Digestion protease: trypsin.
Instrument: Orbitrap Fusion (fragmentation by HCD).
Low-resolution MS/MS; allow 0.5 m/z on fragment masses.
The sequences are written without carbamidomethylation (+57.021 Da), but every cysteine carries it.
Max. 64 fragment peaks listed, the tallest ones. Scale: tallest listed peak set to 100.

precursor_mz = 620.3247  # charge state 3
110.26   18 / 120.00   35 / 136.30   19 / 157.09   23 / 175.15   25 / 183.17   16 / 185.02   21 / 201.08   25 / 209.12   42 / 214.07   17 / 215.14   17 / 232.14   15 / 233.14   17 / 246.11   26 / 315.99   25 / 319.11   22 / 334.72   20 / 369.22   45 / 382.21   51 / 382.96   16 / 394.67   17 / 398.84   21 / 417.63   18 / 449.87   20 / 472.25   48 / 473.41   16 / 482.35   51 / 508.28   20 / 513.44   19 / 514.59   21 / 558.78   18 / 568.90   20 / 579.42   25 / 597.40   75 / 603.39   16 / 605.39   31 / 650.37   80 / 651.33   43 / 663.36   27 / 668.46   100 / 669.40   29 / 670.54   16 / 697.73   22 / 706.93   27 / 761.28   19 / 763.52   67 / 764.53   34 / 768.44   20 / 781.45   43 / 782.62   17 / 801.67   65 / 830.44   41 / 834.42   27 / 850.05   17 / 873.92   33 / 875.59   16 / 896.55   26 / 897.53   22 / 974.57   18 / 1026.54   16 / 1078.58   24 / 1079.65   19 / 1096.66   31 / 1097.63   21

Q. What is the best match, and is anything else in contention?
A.
#1 HAWLAALAEDIADLHGR [high]

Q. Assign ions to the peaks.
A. y1 (175.15); y2 (232.14); y3 (369.22); y4 (482.35); y5 (597.40); y6 (668.46); y6++ (334.72); y7 (781.45); y8 (896.55); y9++ (513.44); y10 (1096.66); y11++ (605.39); b2 (209.12); b4 (508.28); b5 (579.42); b6 (650.37); b7 (763.52); b7++ (382.21); b10 (1078.58); y2-NH3 (215.14); b6 iso1 (651.33); y6 iso1 (669.40); b7 iso1 (764.53); y7 iso1 (782.62); b10 iso1 (1079.65); y10 iso1 (1097.63)

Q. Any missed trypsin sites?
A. None were missed.